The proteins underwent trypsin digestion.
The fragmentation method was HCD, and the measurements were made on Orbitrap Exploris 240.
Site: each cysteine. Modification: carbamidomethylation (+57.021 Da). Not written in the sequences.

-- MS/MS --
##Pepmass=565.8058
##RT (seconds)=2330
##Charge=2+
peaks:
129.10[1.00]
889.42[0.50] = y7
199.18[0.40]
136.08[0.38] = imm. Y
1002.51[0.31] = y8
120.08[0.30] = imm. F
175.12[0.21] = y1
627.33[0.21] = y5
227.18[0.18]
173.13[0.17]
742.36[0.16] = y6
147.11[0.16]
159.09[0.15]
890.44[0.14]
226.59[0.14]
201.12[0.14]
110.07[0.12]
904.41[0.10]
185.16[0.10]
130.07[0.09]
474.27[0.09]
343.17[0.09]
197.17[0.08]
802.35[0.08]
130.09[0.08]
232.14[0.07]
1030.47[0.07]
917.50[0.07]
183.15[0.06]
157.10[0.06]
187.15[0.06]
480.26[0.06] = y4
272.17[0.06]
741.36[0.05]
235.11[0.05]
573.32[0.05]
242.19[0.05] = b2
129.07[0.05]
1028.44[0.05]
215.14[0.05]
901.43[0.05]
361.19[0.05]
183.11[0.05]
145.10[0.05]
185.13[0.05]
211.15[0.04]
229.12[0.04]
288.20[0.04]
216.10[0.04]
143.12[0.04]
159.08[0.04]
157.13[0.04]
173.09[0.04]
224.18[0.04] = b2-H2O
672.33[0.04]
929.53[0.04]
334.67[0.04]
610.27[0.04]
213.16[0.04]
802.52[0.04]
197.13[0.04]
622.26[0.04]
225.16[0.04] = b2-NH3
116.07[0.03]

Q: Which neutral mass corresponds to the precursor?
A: 1129.597 Da. Working: subtract the proton mass 1.00728 from the m/z, then multiply by 2.

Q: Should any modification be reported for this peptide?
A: No modification to report.

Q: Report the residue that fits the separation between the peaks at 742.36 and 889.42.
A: Difference 147.06, in line with phenylalanine (F) (residue mass 147.07).

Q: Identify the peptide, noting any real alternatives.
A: KLFDFAYAR
Match confidence: 99%

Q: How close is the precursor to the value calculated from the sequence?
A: Computed m/z 565.8033, giving +4.4 ppm error.

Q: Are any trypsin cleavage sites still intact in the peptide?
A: 1, namely after K1.

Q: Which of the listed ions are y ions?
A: y1, y4, y5, y6, y7 and y8.

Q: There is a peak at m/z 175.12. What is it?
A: m/z 175.12 represents y1, namely the last residue (R), charge 1+.